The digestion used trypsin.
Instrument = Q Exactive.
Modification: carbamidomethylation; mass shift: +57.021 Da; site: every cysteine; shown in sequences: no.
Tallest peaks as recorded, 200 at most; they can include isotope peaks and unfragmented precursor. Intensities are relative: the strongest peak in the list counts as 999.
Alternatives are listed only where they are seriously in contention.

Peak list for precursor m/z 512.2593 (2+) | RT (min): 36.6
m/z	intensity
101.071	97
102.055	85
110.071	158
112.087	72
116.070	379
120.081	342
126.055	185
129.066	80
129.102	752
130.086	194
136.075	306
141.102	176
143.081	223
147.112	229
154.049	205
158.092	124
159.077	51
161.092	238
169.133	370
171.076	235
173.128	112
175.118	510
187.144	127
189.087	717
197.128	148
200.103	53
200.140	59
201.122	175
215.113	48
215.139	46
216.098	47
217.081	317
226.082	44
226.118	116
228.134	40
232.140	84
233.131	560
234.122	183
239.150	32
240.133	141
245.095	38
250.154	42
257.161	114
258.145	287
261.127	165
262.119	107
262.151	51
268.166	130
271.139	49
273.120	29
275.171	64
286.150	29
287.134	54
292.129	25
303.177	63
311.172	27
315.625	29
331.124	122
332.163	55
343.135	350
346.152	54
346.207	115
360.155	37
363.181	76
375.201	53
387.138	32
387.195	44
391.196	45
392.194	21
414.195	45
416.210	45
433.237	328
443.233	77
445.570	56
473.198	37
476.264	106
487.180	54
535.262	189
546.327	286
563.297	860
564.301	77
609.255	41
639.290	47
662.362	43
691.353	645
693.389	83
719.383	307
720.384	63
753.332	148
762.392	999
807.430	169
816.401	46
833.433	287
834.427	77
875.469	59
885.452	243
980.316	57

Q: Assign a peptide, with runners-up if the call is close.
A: SENFLSAQK
Confidence: 0.99

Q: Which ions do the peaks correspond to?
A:
147.112  y1
275.171  y2
346.207  y3
433.237  y4
546.327  y5
693.389  y6
807.430  y7
217.081  b2
331.124  b3
129.102  y1-H2O
130.086  y1-NH3
257.161  y2-H2O
258.145  y2-NH3
416.210  y4-NH3
189.087  a2
287.134  internal-SAQ
375.201  internal-NFL
101.071  immonium Q
102.055  immonium E
120.081  immonium F
Looks chimeric with: M[Oxidation]LAGVTMGAR, charge 2, m/z 511.76; its peaks: y1 175.118, b2 261.127, y3 303.177, b3 332.163, y5 535.262, y7 691.353, y8 762.392, y9 875.469